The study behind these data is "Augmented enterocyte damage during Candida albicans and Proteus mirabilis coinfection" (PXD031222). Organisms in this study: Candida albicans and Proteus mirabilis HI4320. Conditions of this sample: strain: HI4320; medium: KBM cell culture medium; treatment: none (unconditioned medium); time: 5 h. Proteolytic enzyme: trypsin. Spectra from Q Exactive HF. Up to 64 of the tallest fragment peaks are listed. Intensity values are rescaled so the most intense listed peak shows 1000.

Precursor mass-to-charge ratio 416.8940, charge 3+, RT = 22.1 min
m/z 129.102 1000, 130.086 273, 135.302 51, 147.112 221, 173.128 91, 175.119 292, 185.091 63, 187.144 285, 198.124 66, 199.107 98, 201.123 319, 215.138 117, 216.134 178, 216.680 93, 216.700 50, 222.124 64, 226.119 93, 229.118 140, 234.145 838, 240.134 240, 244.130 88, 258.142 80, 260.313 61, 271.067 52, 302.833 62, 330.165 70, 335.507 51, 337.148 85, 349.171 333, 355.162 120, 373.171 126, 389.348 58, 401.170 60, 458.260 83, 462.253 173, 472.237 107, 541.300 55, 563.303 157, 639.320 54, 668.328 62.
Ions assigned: 129.102 y1-H2O | 234.145 y2 | 349.171 y3 | 201.123 a2 | 187.144 IT-CO internal | 130.086 y1-NH3 | 240.134 EK-H2O internal | 147.112 y1 | 216.134 y2-H2O | 462.253 y4 | 563.303 y5 | 229.118 b2 | 373.171 EKD internal | 355.162 EKD-H2O internal | 215.138 IT internal | 472.237 b4 | 244.130 KD internal | 458.260 KDIT internal | 258.142 EK internal | 330.165 DIT internal
Candidate: VEKDITTLDSK 0.99
PTMs: none
Formula: C53H93N13O21
Mass error: -0.6 ppm
Matched intensity: 76%
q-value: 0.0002
From protein: Valine--tRNA ligase (valS, B4F2M9)
Protein positions: 910-920
Taxon: Proteus mirabilis
Precursor neutral mass: 1247.660 Da